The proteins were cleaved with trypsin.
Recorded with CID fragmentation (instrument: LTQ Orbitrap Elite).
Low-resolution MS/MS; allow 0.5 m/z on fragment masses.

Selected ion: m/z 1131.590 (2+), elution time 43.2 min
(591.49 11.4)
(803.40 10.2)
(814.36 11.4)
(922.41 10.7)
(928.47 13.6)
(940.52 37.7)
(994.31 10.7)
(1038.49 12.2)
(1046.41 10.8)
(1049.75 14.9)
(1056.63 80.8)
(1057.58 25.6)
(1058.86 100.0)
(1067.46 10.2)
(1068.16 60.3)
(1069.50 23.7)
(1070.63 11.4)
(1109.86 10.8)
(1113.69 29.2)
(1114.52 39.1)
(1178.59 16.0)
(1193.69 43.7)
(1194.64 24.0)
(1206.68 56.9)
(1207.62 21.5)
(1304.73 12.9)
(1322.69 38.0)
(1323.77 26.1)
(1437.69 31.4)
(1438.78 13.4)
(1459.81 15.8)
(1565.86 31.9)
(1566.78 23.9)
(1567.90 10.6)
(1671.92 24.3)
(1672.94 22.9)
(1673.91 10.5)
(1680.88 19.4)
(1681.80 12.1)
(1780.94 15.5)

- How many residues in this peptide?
  It has 20 residues.

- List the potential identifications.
  GNIVVVDKDEHPRPDTTLEK
How sure: 0.99

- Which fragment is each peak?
  591.49	y5
803.40	y7
1056.63	y9
1193.69	y10
1322.69	y11
1437.69	y12
1565.86	y13
1680.88	y14
1046.41	y18(2+)
940.52	b9
1069.50	b10
1206.68	b11
1459.81	b13
1671.92	b15
994.31	b18(2+)
1058.86	b19(2+)
1304.73	y11-18
922.41	b9-18
1057.58	y9 iso1
1070.63	b10 iso1
1194.64	y10 iso1
1207.62	b11 iso1
1323.77	y11 iso1
1438.78	y12 iso1
1566.78	y13 iso1
1672.94	b15 iso1
1681.80	y14 iso1

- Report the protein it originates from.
  acetyl-CoA C-acyltransferase (HNR31_001949, A0A7V9Z701), residues 216 to 235.

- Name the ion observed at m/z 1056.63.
  Assignment for m/z 1056.63: y9, i.e. the last 9 residues (PRPDTTLEK), charge 1+.

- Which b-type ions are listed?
  b9, b10, b11, b13, b15, b18 and b19.

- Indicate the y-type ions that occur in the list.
  y5, y7, y9, y10, y11, y12, y13, y14 and y18.